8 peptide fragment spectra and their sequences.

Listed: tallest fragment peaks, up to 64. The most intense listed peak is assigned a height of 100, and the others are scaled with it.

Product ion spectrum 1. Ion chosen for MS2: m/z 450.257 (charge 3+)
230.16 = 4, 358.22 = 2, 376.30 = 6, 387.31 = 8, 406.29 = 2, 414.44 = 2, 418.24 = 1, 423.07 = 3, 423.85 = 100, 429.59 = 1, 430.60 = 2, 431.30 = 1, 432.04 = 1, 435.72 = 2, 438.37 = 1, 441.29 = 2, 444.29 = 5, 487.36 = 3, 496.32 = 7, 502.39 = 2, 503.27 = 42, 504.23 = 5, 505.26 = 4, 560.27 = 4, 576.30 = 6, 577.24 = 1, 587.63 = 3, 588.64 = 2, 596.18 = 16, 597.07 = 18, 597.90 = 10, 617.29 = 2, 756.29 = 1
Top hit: [TMT6plex]-GTDGGRAEK[TMT6plex] (prob. 99%)
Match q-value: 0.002 | Taxon: Rattus norvegicus
Annotated peaks: {"376.30": "y1", "387.31": "b6^2", "423.85": "y6^2", "503.27": "b3", "504.23": "b3 M+1", "560.27": "b4", "576.30": "y3", "577.24": "y3 M+1", "617.29": "b5"}

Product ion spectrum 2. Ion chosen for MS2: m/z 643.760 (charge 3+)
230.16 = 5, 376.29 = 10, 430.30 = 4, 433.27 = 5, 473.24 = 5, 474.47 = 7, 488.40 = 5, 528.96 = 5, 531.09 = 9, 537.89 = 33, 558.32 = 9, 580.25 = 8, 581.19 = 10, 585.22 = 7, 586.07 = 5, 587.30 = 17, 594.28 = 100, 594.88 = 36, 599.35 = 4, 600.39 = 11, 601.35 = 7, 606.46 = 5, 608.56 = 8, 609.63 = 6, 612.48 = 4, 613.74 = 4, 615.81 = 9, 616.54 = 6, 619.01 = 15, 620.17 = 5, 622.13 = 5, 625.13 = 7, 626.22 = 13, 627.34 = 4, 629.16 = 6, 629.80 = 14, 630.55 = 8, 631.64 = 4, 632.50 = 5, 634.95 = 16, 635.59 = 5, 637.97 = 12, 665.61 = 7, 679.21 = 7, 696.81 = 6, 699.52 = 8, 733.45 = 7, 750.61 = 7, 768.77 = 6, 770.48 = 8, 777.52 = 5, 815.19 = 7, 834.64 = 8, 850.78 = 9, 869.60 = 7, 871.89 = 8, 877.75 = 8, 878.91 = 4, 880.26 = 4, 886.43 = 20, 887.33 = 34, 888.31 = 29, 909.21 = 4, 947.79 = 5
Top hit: [TMT6plex]-AEAVVAVLLTK[TMT6plex]K[TMT6plex] (prob. 99%)
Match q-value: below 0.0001 | Taxon: Rattus norvegicus
Annotated peaks: {"376.29": "y1", "430.30": "b2", "473.24": "a3", "531.09": "y5^2", "537.89": "y11-18^3", "600.39": "b4", "615.81": "y7^2", "637.97": "parent-18^3", "665.61": "y8^2", "699.52": "b5", "733.45": "y2", "750.61": "y10^2", "770.48": "b6", "777.52": "b11^2", "815.19": "y11^2", "834.64": "y3", "869.60": "b7", "947.79": "y4"}

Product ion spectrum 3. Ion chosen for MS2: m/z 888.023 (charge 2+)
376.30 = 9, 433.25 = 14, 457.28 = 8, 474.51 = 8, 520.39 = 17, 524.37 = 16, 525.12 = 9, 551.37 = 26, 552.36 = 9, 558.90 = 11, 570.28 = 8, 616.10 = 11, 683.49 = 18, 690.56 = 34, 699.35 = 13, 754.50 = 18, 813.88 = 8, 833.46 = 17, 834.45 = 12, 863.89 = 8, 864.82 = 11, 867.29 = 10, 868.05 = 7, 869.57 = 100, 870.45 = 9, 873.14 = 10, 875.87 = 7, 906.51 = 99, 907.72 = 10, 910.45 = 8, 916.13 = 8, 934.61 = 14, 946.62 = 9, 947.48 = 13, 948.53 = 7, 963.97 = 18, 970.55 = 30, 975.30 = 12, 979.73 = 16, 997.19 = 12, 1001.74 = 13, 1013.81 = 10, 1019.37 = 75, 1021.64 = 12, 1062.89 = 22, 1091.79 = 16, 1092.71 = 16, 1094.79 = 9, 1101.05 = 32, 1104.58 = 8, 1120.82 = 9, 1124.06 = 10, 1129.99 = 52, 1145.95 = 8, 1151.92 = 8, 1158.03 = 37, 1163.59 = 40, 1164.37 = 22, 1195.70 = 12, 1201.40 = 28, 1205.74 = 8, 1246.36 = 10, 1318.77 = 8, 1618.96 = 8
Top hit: [TMT6plex]-VQLLADPTGAFGK[TMT6plex] (prob. 99%)
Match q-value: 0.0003 | Taxon: Rattus norvegicus
Annotated peaks: {"376.30": "y1", "433.25": "y2", "457.28": "b2", "570.28": "b3", "683.49": "b4", "690.56": "y5-18", "754.50": "b5", "869.57": "b6", "870.45": "b6 M+1", "906.51": "y7", "1021.64": "y8", "1195.70": "b10", "1205.74": "y10", "1318.77": "y11"}

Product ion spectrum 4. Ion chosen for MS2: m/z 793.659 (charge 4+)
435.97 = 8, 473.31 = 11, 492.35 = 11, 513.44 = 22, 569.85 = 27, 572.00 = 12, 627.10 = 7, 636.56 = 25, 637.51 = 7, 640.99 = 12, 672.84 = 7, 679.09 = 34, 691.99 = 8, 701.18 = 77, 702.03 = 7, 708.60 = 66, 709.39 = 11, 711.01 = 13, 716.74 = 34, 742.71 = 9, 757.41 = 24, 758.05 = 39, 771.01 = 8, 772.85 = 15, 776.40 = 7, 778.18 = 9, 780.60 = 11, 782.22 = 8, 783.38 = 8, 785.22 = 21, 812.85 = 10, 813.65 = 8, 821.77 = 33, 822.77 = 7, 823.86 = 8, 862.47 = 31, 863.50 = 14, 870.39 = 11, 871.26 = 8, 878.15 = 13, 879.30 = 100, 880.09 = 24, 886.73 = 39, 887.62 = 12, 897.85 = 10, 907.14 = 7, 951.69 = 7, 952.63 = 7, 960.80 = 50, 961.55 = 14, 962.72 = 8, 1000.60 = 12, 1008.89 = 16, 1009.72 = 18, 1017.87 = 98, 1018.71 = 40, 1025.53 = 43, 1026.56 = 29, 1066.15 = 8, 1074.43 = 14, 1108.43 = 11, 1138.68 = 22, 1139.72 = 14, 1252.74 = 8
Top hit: [TMT6plex]-VYPDTGYINYDQLEENASLFHPK[TMT6plex] (prob. 90%)
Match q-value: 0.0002 | Taxon: Rattus norvegicus
Annotated peaks: {"435.97": "y5^2", "473.31": "y2", "492.35": "b2", "572.00": "y8^2", "636.56": "y9^2", "640.99": "y14^3", "679.09": "y15^3", "701.18": "y10^2", "708.60": "b10^2", "716.74": "y16^3", "757.41": "y4 or y11^2", "771.01": "y17^3", "821.77": "y12^2", "862.47": "b6", "863.50": "b6 M+1", "879.30": "y13^2", "886.73": "b13^2", "960.80": "y14^2", "1017.87": "y15^2", "1025.53": "b7", "1026.56": "b7 M+1", "1074.43": "y16^2", "1108.43": "b17^2", "1138.68": "b8", "1139.72": "b8 M+1", "1252.74": "b9"}

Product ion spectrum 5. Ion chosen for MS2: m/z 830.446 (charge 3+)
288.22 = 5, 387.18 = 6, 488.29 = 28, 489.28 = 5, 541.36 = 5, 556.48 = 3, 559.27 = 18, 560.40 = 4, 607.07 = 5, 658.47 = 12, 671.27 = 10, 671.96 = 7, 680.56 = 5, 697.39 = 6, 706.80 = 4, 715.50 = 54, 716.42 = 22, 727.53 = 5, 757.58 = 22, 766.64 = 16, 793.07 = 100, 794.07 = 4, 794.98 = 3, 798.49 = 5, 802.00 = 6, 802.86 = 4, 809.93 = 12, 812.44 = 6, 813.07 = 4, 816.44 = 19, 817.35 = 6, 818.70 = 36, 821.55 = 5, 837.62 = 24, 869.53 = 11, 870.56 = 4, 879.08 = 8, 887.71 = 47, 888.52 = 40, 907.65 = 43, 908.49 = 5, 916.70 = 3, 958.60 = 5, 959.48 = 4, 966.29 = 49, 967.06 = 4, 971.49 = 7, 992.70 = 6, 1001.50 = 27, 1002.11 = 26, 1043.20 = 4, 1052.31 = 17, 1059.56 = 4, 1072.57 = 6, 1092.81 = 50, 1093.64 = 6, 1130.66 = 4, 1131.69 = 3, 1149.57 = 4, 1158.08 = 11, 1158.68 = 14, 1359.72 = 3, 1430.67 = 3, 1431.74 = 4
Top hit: [TMT6plex]-AVLDVDETGTEATAATGVATVIR (prob. 99%)
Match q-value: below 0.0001 | Taxon: Rattus norvegicus
Annotated peaks: {"288.22": "y2", "387.18": "y3", "488.29": "y4", "489.28": "y4 M+1", "541.36": "y5-18", "559.27": "y5", "560.40": "y5 M+1", "658.47": "y6", "671.27": "b11-18^2", "680.56": "b11^2", "697.39": "y7-18", "715.50": "y7", "716.42": "y7 M+1", "727.53": "b5", "757.58": "b13-18^2", "766.64": "b13^2", "793.07": "b14-18^2", "798.49": "y8-18", "802.00": "b14^2", "816.44": "y8", "817.35": "y8 M+1", "837.62": "b15^2", "869.53": "y9-18", "879.08": "b16-18^2", "887.71": "y9", "907.65": "b17-18^2", "916.70": "b17^2", "958.60": "y10", "959.48": "y10 M+1", "966.29": "b18^2", "971.49": "b7", "992.70": "b19-18^2", "1001.50": "b19^2", "1043.20": "b20-18^2", "1052.31": "b20^2", "1059.56": "y11", "1072.57": "b8", "1092.81": "b21-18^2", "1130.66": "y12", "1131.69": "y12 M+1", "1158.08": "b22^2", "1359.72": "b11", "1430.67": "b12"}

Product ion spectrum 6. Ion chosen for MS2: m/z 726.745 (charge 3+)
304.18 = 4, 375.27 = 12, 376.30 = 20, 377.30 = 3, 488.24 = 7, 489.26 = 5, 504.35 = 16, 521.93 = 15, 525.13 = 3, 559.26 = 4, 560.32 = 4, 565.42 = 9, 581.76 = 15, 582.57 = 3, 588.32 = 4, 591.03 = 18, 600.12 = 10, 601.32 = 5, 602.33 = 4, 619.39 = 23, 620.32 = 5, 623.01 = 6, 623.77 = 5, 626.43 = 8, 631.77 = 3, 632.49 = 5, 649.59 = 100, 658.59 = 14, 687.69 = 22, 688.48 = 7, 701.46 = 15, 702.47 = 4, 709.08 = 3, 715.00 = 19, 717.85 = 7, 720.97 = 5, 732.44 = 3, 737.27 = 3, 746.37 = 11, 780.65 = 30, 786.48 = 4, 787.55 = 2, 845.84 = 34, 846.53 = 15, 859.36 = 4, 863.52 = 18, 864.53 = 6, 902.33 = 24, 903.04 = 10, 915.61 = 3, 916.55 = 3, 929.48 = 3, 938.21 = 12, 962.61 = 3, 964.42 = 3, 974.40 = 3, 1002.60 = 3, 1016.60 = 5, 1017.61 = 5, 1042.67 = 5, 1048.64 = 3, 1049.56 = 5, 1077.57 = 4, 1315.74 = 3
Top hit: [TMT6plex]-GTTVLPMLSSVMLDQK[TMT6plex] (prob. 99%)
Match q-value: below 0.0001
Annotated peaks: {"376.30": "y1", "377.30": "y1 M+1", "504.35": "y2", "521.93": "b8^2", "565.42": "b9^2", "588.32": "b4", "600.12": "b10-18^2", "619.39": "y3", "620.32": "y3 M+1", "649.59": "b11-18^2", "658.59": "b11^2", "701.46": "b5", "702.47": "b5 M+1", "715.00": "b12-18^2", "732.44": "y4", "780.65": "b13^2", "845.84": "y13^2", "846.53": "y5-17", "863.52": "y5", "864.53": "y5 M+1", "902.33": "b15^2", "929.48": "b7", "962.61": "y6", "1042.67": "b8", "1049.56": "y7", "1315.74": "b11"}

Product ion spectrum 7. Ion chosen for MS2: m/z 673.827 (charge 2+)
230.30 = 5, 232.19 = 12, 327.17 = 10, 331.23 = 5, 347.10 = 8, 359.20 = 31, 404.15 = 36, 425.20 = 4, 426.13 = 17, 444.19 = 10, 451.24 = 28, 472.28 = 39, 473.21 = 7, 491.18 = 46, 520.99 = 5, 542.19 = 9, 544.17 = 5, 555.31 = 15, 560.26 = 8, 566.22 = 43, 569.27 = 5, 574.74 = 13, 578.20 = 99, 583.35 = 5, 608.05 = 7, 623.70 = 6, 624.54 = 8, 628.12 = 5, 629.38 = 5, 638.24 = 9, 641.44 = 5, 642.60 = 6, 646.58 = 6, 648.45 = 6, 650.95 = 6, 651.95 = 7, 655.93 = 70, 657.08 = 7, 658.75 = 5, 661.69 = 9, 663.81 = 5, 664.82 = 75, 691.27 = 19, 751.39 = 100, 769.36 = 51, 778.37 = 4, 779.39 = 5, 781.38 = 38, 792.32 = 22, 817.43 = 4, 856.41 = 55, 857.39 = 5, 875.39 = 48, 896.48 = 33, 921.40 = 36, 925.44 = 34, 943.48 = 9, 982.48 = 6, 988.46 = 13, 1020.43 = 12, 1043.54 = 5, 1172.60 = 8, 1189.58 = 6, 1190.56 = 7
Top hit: [Acetyl]-GVQVETISSGDGR (prob. 99%)
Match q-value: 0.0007 | Taxon: Rattus norvegicus
Annotated peaks: {"232.19": "y2", "327.17": "b3", "347.10": "y3", "404.15": "y4", "426.13": "b4", "491.18": "y5", "555.31": "b5", "560.26": "y6-18", "574.74": "y11^2", "578.20": "y6", "624.54": "y12^2", "638.24": "b6-18", "664.82": "parent-18^2", "691.27": "y7", "751.39": "b7-18", "769.36": "b7", "792.32": "y8", "856.41": "b8", "857.39": "b8 M+1", "921.40": "y9", "925.44": "b9-18", "943.48": "b9", "982.48": "b10-18", "1020.43": "y10", "1172.60": "b12"}

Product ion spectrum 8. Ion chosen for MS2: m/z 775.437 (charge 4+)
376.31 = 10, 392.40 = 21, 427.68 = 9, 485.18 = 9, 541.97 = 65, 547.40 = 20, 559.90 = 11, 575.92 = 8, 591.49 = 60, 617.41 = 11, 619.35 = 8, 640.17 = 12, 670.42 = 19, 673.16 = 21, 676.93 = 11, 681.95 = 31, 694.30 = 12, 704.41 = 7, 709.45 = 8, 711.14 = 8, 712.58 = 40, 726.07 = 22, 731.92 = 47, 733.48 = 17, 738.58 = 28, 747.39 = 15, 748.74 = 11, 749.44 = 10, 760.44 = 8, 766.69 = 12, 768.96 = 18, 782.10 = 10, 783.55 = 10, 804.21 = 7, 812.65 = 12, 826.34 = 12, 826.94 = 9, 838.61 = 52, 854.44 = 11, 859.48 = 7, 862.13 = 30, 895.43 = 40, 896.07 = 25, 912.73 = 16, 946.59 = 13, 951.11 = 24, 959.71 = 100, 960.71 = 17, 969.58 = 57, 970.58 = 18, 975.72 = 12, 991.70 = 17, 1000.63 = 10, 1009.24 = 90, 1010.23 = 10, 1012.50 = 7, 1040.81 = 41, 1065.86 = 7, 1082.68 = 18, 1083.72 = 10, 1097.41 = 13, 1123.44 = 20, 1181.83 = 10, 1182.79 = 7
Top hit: [TMT6plex]-VVELLADIVQNISLEDSQIEK[TMT6plex]ER (prob. 99%)
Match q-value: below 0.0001 | Taxon: Rattus norvegicus
Annotated peaks: {"591.49": "b9^2 or y13-18^3", "617.41": "y8^2", "640.17": "y14^3", "670.42": "b4", "681.95": "y9^2", "712.58": "b11^2", "738.58": "y10^2", "768.96": "b12^2", "782.10": "y11^2", "783.55": "b5", "812.65": "b13^2", "838.61": "y12^2", "854.44": "b6", "895.43": "y13^2", "959.71": "y14^2", "969.58": "b7", "970.58": "b7 M+1", "1009.24": "y15^2", "1065.86": "y16^2", "1082.68": "b8", "1083.72": "b8 M+1", "1123.44": "y17^2", "1181.83": "b9", "1182.79": "b9 M+1"}

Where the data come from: The sample comes from Rattus norvegicus. Enzyme: trypsin. These are CID spectra acquired on Orbitrap Fusion Lumos. Fragment tolerance: 0.5 m/z.